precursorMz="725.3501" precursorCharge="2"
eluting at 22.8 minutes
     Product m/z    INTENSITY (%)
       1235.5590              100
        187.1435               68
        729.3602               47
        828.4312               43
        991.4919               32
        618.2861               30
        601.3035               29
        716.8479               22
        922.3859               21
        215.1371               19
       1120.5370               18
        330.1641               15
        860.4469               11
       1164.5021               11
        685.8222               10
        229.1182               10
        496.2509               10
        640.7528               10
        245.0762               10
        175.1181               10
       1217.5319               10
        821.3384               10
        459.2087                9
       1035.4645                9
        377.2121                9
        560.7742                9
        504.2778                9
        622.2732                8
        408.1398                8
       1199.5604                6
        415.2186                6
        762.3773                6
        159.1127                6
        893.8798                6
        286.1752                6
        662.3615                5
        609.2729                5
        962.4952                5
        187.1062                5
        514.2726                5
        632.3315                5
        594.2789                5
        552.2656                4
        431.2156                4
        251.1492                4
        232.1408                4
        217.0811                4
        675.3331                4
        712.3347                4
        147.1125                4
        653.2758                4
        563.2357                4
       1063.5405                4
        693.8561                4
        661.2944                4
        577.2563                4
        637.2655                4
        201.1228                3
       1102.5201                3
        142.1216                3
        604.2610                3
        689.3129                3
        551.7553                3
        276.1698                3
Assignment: TIDEYVQSHTTR
Match confidence: 99%
PTMs: none
Chemical formula: C61H96N18O23
Calculated monoisotopic mass: 1448.6896 Da
Precursor mass error: -2.7 ppm
Bonds covered: 10 of 11
Protein: Polyprotein, putative (T18F15.5, Q94LA8)
Location: 148-159
Neutral mass: 1448.686 Da
Order not shown by the fragments: T1-I2
Annotated peaks: y10 1235.5590, a2 187.1435, y6 729.3602, y7 828.4312, y8 991.4919, y10(2+) 618.2861, y5 601.3035, p-NH3(2+) 716.8479, b2 215.1371, y9 1120.5370, b3 330.1641, internal ID 229.1182, y8(2+) 496.2509, internal DE 245.0762, y1 175.1181, y10-H2O 1217.5319, b4 459.2087, y3 377.2121, y9(2+) 560.7742, b5 622.2732, internal DEY 408.1398, y10-H2O(2+) 609.2729, y4 514.2726, a5 594.2789, y9-NH3(2+) 552.2656, a4 431.2156, internal DE-CO 217.0811, y6-NH3 712.3347, internal ID-CO 201.1228, y9-H2O 1102.5201, b5-H2O 604.2610, y2 276.1698

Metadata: Sampled organism(s): Arabidopsis thaliana. Sample conditions: material: cell suspension culture; extract: GSrhino affinity purification, on-bead digest. The protein sample was treated with trypsin for digestion. For these measurements the instrument was Q Exactive.